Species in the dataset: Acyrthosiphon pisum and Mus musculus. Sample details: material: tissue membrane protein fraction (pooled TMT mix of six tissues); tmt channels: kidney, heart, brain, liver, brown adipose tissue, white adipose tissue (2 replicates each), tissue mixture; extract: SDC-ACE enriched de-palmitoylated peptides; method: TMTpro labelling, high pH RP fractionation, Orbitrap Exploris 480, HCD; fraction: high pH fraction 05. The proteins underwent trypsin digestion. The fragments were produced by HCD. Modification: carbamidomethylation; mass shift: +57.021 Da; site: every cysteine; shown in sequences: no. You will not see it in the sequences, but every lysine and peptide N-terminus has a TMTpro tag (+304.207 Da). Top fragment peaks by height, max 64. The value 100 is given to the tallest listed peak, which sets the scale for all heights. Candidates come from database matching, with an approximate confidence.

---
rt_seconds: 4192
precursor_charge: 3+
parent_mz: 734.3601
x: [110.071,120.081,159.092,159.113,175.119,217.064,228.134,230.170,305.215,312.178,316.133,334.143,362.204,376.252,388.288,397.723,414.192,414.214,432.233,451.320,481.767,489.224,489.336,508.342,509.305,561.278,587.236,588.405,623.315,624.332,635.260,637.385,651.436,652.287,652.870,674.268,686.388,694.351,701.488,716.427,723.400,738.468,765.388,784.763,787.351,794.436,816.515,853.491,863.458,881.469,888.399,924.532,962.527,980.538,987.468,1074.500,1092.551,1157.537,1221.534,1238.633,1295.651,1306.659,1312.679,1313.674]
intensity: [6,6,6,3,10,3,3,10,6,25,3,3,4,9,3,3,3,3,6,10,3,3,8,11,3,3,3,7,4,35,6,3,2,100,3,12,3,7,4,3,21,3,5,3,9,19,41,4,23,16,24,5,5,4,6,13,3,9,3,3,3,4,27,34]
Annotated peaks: 175.119 (y1), 312.178 (y2), 587.236 (y4), 674.268 (y5), 787.351 (y6), 888.399 (y7), 987.468 (y8), 1074.500 (y9), 1221.534 (y10), 509.305 (b2), 624.332 (b3), 723.400 (b4), 794.436 (b5), 881.469 (b6), 980.538 (b7), 1313.674 (b10), 1157.537 (y10-CH4SO), 652.287 (y11-NH3++), 863.458 (b6-H2O), 962.527 (b7-H2O), 316.133 (internal-SVM[Oxidation]-H2O), 334.143 (internal-SVM[Oxidation]), 110.071 (imm H), 120.081 (imm F), 305.215 (intact tag)
Plausible peptides:
- GFDVASVM[Oxidation]SVTLSCDHR [secure]
Modifications: oxidation on M8; Elemental formula: C86[13C]7H150N24[15N]2O31S2; Theoretical neutral mass: 2200.0577 Da; Precursor mass error: +0.3 ppm; Bond coverage: 14 of 16; Taxon: Mus musculus; Neutral mass: 2200.058 Da; Order taken from the database: G1-F2, C14-D15